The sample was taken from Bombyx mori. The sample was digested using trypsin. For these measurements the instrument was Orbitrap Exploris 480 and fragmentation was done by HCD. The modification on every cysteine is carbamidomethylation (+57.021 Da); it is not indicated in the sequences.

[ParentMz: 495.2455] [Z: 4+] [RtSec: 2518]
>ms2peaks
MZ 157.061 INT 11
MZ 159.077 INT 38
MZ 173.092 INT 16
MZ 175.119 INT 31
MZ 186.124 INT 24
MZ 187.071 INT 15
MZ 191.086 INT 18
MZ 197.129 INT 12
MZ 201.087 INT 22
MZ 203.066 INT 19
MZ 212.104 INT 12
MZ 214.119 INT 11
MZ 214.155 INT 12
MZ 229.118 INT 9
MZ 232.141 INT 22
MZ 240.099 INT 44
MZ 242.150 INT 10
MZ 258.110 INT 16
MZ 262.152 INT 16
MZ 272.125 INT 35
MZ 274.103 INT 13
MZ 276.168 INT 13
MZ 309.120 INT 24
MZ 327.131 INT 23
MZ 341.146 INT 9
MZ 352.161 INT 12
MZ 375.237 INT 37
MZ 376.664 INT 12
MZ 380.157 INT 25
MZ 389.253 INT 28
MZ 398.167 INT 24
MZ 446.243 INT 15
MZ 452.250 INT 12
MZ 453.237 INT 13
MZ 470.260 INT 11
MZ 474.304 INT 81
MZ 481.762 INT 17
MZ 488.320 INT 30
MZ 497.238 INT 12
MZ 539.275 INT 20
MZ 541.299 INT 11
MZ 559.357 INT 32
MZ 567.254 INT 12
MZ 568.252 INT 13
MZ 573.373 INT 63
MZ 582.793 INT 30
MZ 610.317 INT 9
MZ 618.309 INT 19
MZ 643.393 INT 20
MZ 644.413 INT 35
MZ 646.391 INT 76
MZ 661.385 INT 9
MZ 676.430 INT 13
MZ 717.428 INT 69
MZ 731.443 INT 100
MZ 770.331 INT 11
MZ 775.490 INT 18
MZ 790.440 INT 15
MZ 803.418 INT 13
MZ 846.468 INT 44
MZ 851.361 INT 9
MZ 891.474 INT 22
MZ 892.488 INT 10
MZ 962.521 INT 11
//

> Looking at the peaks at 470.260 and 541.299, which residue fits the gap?
Here the gap is 71.039, a match for alanine (A) with its residue mass of 71.037.

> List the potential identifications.
QLLDASDASDATEEEKKK
Conf.: 99%
Could also be: none found

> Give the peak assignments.
y5 661.385 | y6 790.440 | y7 891.474 | y7++ 446.243 | y8 962.521 | y8++ 481.762 | y9++ 539.275 | y10++ 582.793 | y11++ 618.309 | b2 242.150 | b4 470.260 | b5 541.299 | b4-H2O 452.250 | b4-NH3 453.237 | b6-H2O 610.317 | a2 214.155

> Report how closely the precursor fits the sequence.
The calculated m/z equals 495.2457; accordingly, the error equals -0.5 ppm.

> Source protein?
Inter-alpha-trypsin inhibitor heavy chain H4-like (A0A8R2HM57), residues 632 to 649 (not unique: other genes encoding it, 3).

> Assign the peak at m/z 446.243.
The ion observed at m/z 446.243 is y7++. It represents the last 7 residues (TEEEKKK), charge 2+.